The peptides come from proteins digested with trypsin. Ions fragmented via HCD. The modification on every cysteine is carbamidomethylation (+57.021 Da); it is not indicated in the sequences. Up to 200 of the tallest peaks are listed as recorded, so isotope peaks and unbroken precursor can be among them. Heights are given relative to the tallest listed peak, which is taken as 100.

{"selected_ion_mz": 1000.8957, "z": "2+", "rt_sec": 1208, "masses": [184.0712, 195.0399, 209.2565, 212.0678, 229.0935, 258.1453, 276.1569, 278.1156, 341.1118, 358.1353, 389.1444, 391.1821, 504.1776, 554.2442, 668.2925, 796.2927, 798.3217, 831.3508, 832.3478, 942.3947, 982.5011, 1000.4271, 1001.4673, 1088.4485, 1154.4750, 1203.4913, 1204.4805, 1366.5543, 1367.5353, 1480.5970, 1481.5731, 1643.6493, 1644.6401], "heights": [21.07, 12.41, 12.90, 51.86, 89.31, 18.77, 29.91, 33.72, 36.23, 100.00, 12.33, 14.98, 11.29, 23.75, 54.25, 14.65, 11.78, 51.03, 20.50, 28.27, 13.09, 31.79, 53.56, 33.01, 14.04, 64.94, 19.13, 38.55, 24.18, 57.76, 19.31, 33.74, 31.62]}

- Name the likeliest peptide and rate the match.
  NNEYNYDEQYNYDEK
Conf.: 99%

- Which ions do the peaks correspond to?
  358.1353 is b3; 229.0935 is b2; 1203.4913 is y9; 1480.5970 is y11; 668.2925 is y5; 212.0678 is b2-NH3; 831.3508 is y6; 1366.5543 is y10; 341.1118 is b3-NH3; 1643.6493 is y12; 278.1156 is internal-YN; 1088.4485 is y8; 1644.6401 is y12 13C; 276.1569 is y2; 942.3947 is y7-NH3; 554.2442 is y4; 832.3478 is y6 13C; 258.1453 is y2-H2O; 391.1821 is y3; 798.3217 is b6; 504.1776 is b4-NH3

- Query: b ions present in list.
  b2, b3 and b6.